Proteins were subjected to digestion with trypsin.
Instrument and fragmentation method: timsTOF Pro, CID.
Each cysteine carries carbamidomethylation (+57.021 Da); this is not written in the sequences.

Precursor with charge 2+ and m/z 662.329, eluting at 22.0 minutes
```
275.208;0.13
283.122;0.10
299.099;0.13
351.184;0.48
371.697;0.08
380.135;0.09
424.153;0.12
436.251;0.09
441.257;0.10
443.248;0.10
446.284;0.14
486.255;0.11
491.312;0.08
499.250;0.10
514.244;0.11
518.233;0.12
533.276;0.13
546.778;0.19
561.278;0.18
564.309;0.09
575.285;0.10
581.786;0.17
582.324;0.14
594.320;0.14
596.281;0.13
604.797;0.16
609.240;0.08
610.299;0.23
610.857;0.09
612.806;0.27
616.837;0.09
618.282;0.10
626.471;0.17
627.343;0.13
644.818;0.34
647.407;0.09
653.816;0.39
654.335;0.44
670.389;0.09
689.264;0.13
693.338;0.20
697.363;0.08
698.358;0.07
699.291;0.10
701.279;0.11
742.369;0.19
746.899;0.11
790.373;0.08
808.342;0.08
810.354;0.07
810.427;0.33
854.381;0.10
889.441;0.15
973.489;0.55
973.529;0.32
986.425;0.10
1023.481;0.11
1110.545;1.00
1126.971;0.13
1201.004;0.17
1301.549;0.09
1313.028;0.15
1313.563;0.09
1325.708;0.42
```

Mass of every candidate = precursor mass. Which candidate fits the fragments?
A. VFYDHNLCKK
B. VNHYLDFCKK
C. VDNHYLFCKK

Answer: B
Matches (b and y ions) = 2 for A, 7 for B and 2 for C.

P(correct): 0.99
What each peak is:
mz,ion
275.21,y2
810.43,y6
973.49,y7
1110.55,y8
612.81,y9++
351.18,b3
514.24,b4
627.34,b5
742.37,b6
889.44,b7
546.78,y8-H2O++
610.30,b5-NH3
653.82,prec-NH3++